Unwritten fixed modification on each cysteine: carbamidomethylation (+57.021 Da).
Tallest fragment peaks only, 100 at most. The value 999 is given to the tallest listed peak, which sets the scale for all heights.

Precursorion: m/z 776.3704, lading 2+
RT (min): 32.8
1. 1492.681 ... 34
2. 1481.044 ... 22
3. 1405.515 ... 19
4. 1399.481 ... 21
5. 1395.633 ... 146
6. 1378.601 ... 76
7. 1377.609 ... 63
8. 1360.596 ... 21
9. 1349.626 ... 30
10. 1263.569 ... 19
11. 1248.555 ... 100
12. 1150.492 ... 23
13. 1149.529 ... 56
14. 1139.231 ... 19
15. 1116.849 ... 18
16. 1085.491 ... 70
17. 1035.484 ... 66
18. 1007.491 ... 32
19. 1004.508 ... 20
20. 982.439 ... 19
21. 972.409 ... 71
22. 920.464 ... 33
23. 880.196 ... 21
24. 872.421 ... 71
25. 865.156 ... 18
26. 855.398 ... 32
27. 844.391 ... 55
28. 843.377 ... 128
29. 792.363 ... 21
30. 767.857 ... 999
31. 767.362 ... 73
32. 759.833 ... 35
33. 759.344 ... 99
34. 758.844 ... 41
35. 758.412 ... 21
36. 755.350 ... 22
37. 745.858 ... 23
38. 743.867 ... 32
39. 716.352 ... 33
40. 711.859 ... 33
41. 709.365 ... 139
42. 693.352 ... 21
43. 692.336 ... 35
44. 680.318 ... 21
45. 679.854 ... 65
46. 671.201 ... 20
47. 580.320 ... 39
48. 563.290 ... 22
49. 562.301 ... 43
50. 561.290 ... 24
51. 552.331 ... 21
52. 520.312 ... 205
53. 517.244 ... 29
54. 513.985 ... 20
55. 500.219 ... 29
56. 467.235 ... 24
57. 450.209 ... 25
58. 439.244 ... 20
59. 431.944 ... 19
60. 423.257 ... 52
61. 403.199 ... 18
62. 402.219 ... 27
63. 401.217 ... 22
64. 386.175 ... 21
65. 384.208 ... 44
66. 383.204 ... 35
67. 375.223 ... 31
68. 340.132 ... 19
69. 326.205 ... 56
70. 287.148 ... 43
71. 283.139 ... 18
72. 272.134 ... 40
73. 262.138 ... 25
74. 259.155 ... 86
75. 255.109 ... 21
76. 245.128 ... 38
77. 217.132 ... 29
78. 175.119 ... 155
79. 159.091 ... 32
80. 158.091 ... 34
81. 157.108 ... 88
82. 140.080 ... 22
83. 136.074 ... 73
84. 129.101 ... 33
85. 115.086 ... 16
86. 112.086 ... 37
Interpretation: RFYLEYYNNNR (prob. 99%)
Theoretical neutral mass: 1550.7266 Da
Share of listed intensity explained: 64%
Residues whose order the peaks leave open: none
Annotated peaks:
mz,ion
112.086,R-NH3 immonium
136.074,Y immonium
157.108,y1-H2O
158.091,y1-NH3
175.119,y1
272.134,y2-NH3
287.148,b2-NH3
386.175,y3-NH3
403.199,y3
439.244,a3
450.209,b3-NH3
467.235,b3
500.219,y4-NH3
517.244,y4
562.301,b4-H2O
563.290,b4-NH3
580.320,b4
692.336,b5-NH3
709.365,b5
767.362,prec-H2O 2+
767.857,prec-NH3 2+
843.377,y6
855.398,b6-NH3
872.421,b6
972.409,y7
1007.491,a7
1035.484,b7
1085.491,y8
1149.529,b8
1248.555,y9
1263.569,b9
1349.626,a10
1360.596,b10-NH3
1377.609,b10
1378.601,y10-NH3
1395.633,y10

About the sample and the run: Sample conditions: run type: standard. The experiment used HCD for fragmentation. Sample: chemically synthesised peptides.